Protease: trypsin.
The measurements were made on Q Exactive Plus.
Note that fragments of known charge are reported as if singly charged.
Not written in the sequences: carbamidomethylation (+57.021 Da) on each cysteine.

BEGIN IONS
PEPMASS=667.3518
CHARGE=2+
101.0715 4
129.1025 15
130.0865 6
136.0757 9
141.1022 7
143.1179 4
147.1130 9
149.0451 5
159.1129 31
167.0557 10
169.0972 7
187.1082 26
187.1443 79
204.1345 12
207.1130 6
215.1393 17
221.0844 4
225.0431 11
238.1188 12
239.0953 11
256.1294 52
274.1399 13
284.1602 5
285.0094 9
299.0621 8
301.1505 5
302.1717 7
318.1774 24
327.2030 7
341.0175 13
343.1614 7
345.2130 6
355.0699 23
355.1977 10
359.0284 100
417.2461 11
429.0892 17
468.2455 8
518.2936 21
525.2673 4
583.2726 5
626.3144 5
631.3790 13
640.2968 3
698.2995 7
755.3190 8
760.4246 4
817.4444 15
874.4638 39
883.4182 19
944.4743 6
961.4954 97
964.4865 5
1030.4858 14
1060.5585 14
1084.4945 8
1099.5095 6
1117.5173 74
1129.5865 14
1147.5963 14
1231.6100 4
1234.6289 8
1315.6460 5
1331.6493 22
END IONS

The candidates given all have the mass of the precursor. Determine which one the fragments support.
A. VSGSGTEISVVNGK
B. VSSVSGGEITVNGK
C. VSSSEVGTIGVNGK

The answer is B. The b and y ions that match come to 7 for A, 15 for B and 9 for C.

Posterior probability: 99%
Explained peaks:
m/z 129.10: y1-H2O
m/z 130.09: y1-NH3
m/z 147.11: y1
m/z 159.11: a2
m/z 169.10: b2-H2O
m/z 187.11: b2
m/z 187.14: internal-IT-CO
m/z 204.13: y2
m/z 215.14: internal-IT
m/z 256.13: b3-H2O
m/z 274.14: b3
m/z 301.15: y3-NH3
m/z 318.18: y3
m/z 355.20: b4-H2O
m/z 417.25: y4
m/z 518.29: y5
m/z 631.38: y6
m/z 760.42: y7
m/z 817.44: y8
m/z 874.46: y9
m/z 944.47: y10-NH3
m/z 961.50: y10
m/z 1060.56: y11
m/z 1129.59: y12-H2O
m/z 1147.60: y12
m/z 1234.63: y13